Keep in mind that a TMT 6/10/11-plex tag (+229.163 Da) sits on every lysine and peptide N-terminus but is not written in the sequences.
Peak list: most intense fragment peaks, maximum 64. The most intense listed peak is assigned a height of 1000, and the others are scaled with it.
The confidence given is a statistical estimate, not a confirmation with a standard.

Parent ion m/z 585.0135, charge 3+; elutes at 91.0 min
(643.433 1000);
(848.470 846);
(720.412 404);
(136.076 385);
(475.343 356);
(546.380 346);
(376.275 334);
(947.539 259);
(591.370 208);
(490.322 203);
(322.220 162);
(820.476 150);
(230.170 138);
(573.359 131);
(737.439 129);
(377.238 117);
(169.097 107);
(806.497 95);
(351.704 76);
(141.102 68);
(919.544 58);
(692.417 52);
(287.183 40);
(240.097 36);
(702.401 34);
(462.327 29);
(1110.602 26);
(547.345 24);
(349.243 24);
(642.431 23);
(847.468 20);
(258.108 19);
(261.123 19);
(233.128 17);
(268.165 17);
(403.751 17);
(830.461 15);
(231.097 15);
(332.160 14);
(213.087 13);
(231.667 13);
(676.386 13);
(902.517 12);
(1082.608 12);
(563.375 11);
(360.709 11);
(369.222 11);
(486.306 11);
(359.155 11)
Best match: FITEQVYPAVK - almost certain
Formula: C78[13C]8H135N15[15N]2O21
Error: -2.3 ppm
Matched intensity: 94%
Bonds covered: 10 of 10
Residues the ladder does not order: none
What each peak is:
376.275: y1
475.343: y2
546.380: y3
643.433: y4
322.220: y4^2
806.497: y5
403.751: y5^2
377.238: b1
490.322: b2
591.370: b3
720.412: b4
848.470: b5
947.539: b6
1110.602: b7
573.359: b3-H2O
702.401: b4-H2O
830.461: b5-H2O
349.243: a1
462.327: a2
563.375: a3
692.417: a4
820.476: a5
919.544: a6
1082.608: a7
141.102: PA-CO internal
169.097: PA internal
213.087: TE-H2O internal
231.097: TE internal
233.128: YP-CO internal
240.097: EQ-H2O internal
258.108: EQ internal
261.123: YP internal
268.165: PAV internal
332.160: YPA internal
359.155: TEQ internal
136.076: imm Y
230.170: whole tag

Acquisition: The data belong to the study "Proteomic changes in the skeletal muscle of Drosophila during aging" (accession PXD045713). Organism: Drosophila melanogaster. The sample: run type: fraction series; strain: w1118; material: thorax (skeletal muscle), male; mixed conditions: age 1 week and 8 weeks; fraction: 4. Proteins were cut into peptides with trypsin. Recorded with HCD fragmentation (instrument: Orbitrap Fusion).